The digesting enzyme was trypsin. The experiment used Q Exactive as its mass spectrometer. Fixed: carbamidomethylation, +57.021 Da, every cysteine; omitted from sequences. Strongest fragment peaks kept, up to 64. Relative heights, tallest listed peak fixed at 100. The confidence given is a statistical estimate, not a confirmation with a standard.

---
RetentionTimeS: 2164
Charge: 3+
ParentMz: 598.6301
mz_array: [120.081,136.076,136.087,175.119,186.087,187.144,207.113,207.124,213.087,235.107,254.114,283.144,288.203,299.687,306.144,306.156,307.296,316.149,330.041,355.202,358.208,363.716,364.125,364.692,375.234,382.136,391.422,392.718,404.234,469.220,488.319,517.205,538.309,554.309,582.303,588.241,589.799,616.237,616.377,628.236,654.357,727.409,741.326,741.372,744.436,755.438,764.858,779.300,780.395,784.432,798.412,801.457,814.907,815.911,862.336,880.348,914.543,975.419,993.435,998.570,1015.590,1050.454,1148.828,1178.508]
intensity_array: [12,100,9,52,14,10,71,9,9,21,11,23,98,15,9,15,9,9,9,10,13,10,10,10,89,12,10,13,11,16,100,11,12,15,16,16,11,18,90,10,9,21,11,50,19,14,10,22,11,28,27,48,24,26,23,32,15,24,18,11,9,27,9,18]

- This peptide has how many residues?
  The peptide has 15 residues.

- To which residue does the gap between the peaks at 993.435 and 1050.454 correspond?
  The residue mass of glycine (G) is 57.021, which matches the gap of 57.019.

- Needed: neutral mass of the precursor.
  By the relation M = (m/z − 1.00728) × 3, M is 1792.868 Da.

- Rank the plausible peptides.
  AYEDHYTLGQQLSIR, near certain, 99%

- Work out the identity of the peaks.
  y1 (175.12) | y2 (288.20) | y3 (375.23) | y4 (488.32) | y5 (616.38) | y6 (744.44) | y7 (801.46) | y8 (914.54) | y9 (1015.59) | y13^2+ (780.40) | b2 (235.11) | b5 (616.24) | b6 (779.30) | b7 (880.35) | b8 (993.44) | b9 (1050.45) | b10 (1178.51) | y3-NH3 (358.21) | y5-H2O^2+ (299.69) | y6-NH3 (727.41) | y6-H2O^2+ (363.72) | y7-NH3 (784.43) | y7-NH3^2+ (392.72) | y9-NH3 (998.57) | b7-H2O (862.34) | b8-H2O (975.42) | a2 (207.11) | a5 (588.24) | int. GQ (186.09) | int. EDH-H2O (364.13) | int. EDH (382.14) | int. DHYT (517.21) | imm(Y) (136.08)

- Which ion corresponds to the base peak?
  m/z 136.076 corresponds to imm(Y), i.e. the immonium ion of tyrosine.

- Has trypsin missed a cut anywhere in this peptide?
  Count: 0.